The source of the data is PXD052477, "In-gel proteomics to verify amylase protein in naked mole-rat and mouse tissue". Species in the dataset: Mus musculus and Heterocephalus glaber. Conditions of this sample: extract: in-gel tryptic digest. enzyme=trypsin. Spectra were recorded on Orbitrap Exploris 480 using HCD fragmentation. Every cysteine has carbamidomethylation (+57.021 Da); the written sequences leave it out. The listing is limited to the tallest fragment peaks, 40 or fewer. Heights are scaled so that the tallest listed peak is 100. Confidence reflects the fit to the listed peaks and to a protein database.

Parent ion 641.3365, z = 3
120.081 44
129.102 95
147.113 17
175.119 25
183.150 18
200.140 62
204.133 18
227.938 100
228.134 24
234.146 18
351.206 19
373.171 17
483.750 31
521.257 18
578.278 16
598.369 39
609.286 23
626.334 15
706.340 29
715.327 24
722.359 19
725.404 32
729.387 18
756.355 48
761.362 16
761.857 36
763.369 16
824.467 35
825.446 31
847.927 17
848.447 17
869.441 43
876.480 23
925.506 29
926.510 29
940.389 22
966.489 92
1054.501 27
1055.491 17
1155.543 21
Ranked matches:
- NLDEKDLKPLFEEFGK, 99%
Share of listed intensity explained: 48%
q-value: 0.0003
Order taken from the database: N1-L2, D3-D6, L7-K8
Assignments: Imm-F at 120.081; y1-H2O at 129.102; y1 at 147.113; a2 at 200.140; y2 at 204.133; b2 at 228.134; y3 at 351.206; int. DEK at 373.171; y8^2+ at 483.750; y5 at 609.286; b6 at 715.327; y6 at 756.355; int. PLFEEF at 763.369; y14^2+ at 847.927; y7 at 869.441; y8 at 966.489